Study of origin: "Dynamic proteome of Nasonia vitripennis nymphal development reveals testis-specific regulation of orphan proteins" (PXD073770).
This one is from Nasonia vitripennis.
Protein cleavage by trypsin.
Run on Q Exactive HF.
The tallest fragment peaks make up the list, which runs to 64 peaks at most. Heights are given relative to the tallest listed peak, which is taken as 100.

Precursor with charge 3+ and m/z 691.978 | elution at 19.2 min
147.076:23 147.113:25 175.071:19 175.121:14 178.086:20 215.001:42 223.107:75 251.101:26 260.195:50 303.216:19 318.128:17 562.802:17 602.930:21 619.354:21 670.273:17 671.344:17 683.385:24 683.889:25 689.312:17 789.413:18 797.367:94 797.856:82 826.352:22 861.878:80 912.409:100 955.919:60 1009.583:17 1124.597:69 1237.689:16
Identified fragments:
y1 147.11
y2 303.22
y6 789.41
y11(2+) 689.31
y13(2+) 797.37
y14(2+) 861.88
y15(2+) 912.41
y16(2+) 955.92
b2 251.10
a2 223.11
internal-STE 318.13
Best candidate: YSTESEDEAC[Carbamidomethyl]LNKEDRK (fairly confident, 90%)
Calculated monoisotopic mass: 2072.8957 Da
Explained intensity: 51%
Bond coverage: 8 of 16
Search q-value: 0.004
From protein: Glucose-methanol-choline oxidoreductase N-terminal domain-containing protein (A0A7M7G9C6)
Species: Nasonia vitripennis
Measured neutral mass: 2072.912 Da